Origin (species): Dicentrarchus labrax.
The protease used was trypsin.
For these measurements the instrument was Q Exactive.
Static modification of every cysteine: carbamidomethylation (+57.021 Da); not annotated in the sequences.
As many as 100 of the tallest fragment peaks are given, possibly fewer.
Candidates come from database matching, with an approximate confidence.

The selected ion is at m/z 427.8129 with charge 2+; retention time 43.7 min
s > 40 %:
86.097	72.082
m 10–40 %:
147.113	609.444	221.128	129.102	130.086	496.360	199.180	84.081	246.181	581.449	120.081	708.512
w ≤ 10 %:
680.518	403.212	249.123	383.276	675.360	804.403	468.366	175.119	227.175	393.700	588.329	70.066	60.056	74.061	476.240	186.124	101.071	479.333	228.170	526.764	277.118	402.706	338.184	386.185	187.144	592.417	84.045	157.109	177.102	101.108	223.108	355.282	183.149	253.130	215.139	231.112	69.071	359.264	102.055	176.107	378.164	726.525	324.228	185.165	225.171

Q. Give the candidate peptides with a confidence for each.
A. IIRLLVK, 0.85; LLRILVK, 0.05; LLRLLVK, 0.05

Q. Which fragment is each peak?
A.
ion	m/z
Imm-V	72.082
Imm-K-NH3	84.081
Imm-L/I	86.097
Imm-K	101.108
y1-H2O	129.102
y1-NH3	130.086
y1	147.113
a2	199.180
b2	227.175
y2-H2O	228.170
y2	246.181
a3	355.282
y3	359.264
b3	383.276
a4	468.366
b4-NH3	479.333
b4	496.360
a5	581.449
b5-NH3	592.417
b5	609.444
a6	680.518
b6	708.512

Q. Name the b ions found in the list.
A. b2, b3, b4, b5 and b6.

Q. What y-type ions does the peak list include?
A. y1, y2 and y3.